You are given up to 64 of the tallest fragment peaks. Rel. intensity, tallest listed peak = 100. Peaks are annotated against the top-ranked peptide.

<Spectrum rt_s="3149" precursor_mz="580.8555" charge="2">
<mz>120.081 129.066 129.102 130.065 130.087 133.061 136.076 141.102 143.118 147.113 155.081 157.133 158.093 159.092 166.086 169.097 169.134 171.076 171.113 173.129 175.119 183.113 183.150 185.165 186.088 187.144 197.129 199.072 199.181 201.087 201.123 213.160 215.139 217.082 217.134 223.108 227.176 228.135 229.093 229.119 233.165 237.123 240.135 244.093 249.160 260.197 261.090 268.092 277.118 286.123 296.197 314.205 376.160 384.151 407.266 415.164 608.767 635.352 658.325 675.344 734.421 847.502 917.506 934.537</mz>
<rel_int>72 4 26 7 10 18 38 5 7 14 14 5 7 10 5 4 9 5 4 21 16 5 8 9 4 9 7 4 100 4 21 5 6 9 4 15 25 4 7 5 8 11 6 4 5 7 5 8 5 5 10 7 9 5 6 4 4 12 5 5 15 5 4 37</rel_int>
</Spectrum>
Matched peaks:
y1 147.113
y2 260.197
y3 407.266
y5 635.352
y6 734.421
y7 847.502
y8 934.537
b2 227.176
b3 314.205
y1-H2O 129.102
y1-NH3 130.087
y8-NH3 917.506
b3-H2O 296.197
a2 199.181
internal IS-CO 173.129
internal IS-H2O 183.113
internal LV-CO 185.165
internal IS 201.123
internal LV 213.160
internal NN 229.093
internal NNF 376.160
imm(F) 120.081
Peptide: LISLVNNFLK (near certain, 99%)
PTMs: none | Molecular formula: C55H93N13O14 | Monoisotopic mass: 1159.6965 Da | Explained intensity: 57% | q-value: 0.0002 | Source protein: ATP-binding cassette sub-family D member 3 (Abcd3, P55096) | Location: 135-144 | Species: Mus musculus | Neutral mass: 1159.696 Da | Cleavage: one end was not made by the enzyme

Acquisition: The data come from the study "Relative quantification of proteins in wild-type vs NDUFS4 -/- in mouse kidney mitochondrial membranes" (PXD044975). Sample from Mus musculus. The sample: material: kidney mitochondrial membranes; genotype: wild type; health: healthy; time: age 4-5 weeks. Digestion of the proteins employed trypsin. Precursors were fragmented using HCD; instrument: Q Exactive HF.